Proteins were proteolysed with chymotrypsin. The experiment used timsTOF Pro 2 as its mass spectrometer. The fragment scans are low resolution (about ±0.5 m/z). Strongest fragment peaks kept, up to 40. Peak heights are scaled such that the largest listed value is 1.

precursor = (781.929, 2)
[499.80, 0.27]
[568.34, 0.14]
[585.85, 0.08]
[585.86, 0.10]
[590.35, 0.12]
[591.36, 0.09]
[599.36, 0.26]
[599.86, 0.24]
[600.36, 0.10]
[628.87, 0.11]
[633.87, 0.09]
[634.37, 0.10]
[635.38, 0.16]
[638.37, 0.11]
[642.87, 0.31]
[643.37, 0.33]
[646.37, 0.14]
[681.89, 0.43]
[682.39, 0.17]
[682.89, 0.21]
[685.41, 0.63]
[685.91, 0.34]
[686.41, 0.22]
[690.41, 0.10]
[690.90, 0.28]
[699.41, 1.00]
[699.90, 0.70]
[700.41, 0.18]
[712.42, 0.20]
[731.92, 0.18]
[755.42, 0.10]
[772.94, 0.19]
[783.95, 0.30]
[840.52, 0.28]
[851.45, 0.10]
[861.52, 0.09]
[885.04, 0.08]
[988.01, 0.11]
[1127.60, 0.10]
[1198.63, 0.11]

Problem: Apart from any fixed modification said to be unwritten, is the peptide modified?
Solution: No reportable modification.

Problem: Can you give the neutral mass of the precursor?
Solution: 1561.843 Da. Working: subtract the proton mass 1.00728 from the m/z, then multiply by 2.

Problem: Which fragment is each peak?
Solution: b13++ (699.41) | y12++ (681.89) | b12++ (642.87) | b8 (840.52) | b7 (712.42) | precursor-H2O++ (772.94) | y11++ (646.37) | y7 (851.45)

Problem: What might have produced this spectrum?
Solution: TVAQGRVKDLESLF
Estimated confidence: 99%